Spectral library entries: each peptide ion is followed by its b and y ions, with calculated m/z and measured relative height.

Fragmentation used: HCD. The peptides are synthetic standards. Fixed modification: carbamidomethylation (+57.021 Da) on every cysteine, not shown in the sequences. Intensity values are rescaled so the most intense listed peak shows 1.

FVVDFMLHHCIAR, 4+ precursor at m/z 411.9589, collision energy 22
175.119 | 0.033 y1
246.156 | 0.022 y2
247.144 | 0.242 b2
260.139 | 0.013 y4^2
328.668 | 0.038 y5^2
359.240 | 0.015 y3
395.532 | 0.178 y9^3
397.198 | 0.217 y6^2
433.874 | 0.081 y10^3
453.740 | 0.263 y7^2
461.239 | 0.097 b4
466.897 | 0.708 y11^3
467.227 | 0.595 b11^3
499.920 | 0.146 y12^3
519.260 | 0.288 y8^2
519.271 | 0.288 y4
592.794 | 0.623 y9^2
608.308 | 0.018 b5
650.308 | 1.000 y10^2
656.330 | 0.107 y5
699.842 | 0.087 y11^2
700.336 | 0.089 b11^2
793.389 | 0.038 y6

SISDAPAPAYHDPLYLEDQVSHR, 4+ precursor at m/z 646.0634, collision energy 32
175.119 | 0.148 y1
201.123 | 0.663 b2
288.155 | 0.107 b3
312.178 | 0.130 y2
399.210 | 0.303 y3
403.182 | 0.079 b4
492.249 | 0.147 y8^2
498.278 | 0.215 y4
626.337 | 0.276 y5
647.315 | 0.853 y16^3
670.994 | 0.071 y17^3
678.849 | 0.209 y11^2
703.345 | 0.304 y18^3
727.024 | 0.155 y19^3
736.362 | 0.105 y12^2
741.364 | 0.450 y6
794.377 | 0.143 y21^3
804.892 | 0.187 y13^2
870.406 | 0.603 y7
886.424 | 0.170 y14^2
921.942 | 0.127 y15^2
970.469 | 1.000 y16^2
983.490 | 0.449 y8
1005.987 | 0.185 y17^2
1054.513 | 0.434 y18^2
1146.554 | 0.243 y9
1147.545 | 0.174 y20^2
1356.691 | 0.362 y11
1471.718 | 0.110 y12

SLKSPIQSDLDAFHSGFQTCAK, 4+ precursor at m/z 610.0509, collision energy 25
147.113 | 0.041 y1
201.123 | 0.154 b2
257.155 | 0.036 b5^2
377.727 | 0.172 b7^2
416.250 | 0.031 b4
478.756 | 0.023 b9^2
513.303 | 0.215 b5
518.237 | 0.039 y9^2
626.387 | 0.278 b6
627.290 | 0.138 y11^2
684.804 | 0.389 y12^2
740.685 | 0.125 b20^3
741.346 | 0.433 y13^2
746.360 | 0.359 y20^3
798.859 | 0.313 y14^2
811.377 | 0.028 y7
842.375 | 1.000 y15^2
906.404 | 0.186 y16^2
956.505 | 0.032 b9

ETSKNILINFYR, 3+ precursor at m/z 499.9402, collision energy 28
175.119 | 0.047 y1
231.098 | 0.016 b2
243.129 | 0.011 y3^2
300.150 | 0.022 y4^2
318.130 | 0.001 b3
337.179 | 0.024 b6^2
338.182 | 0.100 y2
356.692 | 0.042 y5^2
393.721 | 0.026 b7^2
413.235 | 0.007 y6^2
446.225 | 0.012 b4
450.263 | 0.005 b8^2
485.251 | 0.221 y3
560.267 | 0.033 b5
590.846 | 0.009 y9^2
599.294 | 1.000 y4
634.362 | 0.054 y10^2
673.352 | 0.253 b6
684.885 | 0.017 y11^2
712.378 | 0.691 y5
786.436 | 0.122 b7
825.462 | 0.059 y6
899.520 | 0.008 b8
938.546 | 0.006 y7
1013.563 | 0.002 b9
1052.589 | 0.011 y8